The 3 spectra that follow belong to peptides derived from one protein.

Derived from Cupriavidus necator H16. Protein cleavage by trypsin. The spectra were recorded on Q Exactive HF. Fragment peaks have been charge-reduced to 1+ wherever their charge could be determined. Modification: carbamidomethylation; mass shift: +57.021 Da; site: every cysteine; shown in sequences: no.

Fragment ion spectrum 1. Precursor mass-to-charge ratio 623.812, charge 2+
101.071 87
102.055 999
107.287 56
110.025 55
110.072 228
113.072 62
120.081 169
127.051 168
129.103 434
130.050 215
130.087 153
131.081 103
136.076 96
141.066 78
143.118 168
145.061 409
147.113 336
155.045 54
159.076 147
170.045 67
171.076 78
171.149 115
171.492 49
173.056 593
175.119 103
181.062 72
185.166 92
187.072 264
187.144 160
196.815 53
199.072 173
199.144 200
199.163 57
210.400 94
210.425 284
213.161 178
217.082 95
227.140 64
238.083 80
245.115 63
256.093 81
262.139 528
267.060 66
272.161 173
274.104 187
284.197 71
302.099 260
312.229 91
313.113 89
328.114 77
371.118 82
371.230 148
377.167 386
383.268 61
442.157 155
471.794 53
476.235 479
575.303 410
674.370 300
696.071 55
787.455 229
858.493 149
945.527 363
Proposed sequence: DGESALVVVDDK (prob. 0.99)
Fragment annotation: E immonium at 102.055, b2 at 173.056, y2 at 262.139, y4 at 476.235, y1-H2O at 129.103, y5 at 575.303, a2 at 145.061, y3 at 377.167, y9 at 945.527, y1 at 147.113, y6 at 674.370, int. GE at 187.072, b3 at 302.099, y7 at 787.455, int. VV at 199.144, a3 at 274.104, int. LV at 213.161, int. ES-H2O at 199.072, int. SAL at 272.161, b5-H2O at 442.157, y1-NH3 at 130.087, y8 at 858.493, int. SALV at 371.230, int. SA at 159.076, int. VV-CO at 171.149, int. SA-CO at 131.081, int. ES at 217.082, int. LV-CO at 185.166, int. LVV at 312.229, b4-H2O at 371.118, int. SA-H2O at 141.066, int. ALV at 284.197, y2-NH3 at 245.115, int. ALVV at 383.268, b2-H2O at 155.045

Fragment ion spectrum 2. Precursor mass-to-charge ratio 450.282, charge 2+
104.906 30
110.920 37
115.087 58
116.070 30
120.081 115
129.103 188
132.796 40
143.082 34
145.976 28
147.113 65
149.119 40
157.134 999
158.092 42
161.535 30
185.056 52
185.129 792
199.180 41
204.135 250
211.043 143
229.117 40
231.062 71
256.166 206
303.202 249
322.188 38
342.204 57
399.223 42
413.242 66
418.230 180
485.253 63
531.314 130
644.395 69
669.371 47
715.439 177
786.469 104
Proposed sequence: LAALIDVGK (prob. 0.99)
Fragment annotation: a2 at 157.134, b2 at 185.129, y2 at 204.135, y3 at 303.202, b3 at 256.166, y1-H2O at 129.103, y4 at 418.230, y7 at 715.439, y5 at 531.314, y8 at 786.469, y6 at 644.395, int. ALID at 413.242, y1 at 147.113, int. AA-CO at 115.087, int. LID at 342.204, int. ID at 229.117, int. AA at 143.082

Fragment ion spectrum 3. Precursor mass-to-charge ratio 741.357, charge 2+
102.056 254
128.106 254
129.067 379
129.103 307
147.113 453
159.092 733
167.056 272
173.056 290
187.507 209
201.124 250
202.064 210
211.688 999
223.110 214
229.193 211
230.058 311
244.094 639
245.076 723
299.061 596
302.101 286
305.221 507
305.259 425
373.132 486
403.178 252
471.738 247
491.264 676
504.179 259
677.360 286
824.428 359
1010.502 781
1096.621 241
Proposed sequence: AGDEVWFSVWGTK (prob. 0.99)
Fragment annotation: y8 at 1010.502, W immonium at 159.092, y4 at 491.264, b3 at 244.094, b4 at 373.132, y1 at 147.113, b2 at 129.067, y7 at 824.428, y1-H2O at 129.103, y6 at 677.360, E immonium at 102.056

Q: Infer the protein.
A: Nitrite reductase (nirS, Q0JYW5).

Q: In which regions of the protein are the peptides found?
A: LAALIDVGK (368-376), AGDEVWFSVWGTK (500-512), DGESALVVVDDK (513-524).

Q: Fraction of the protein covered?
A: Coverage 6% (34/554 residues).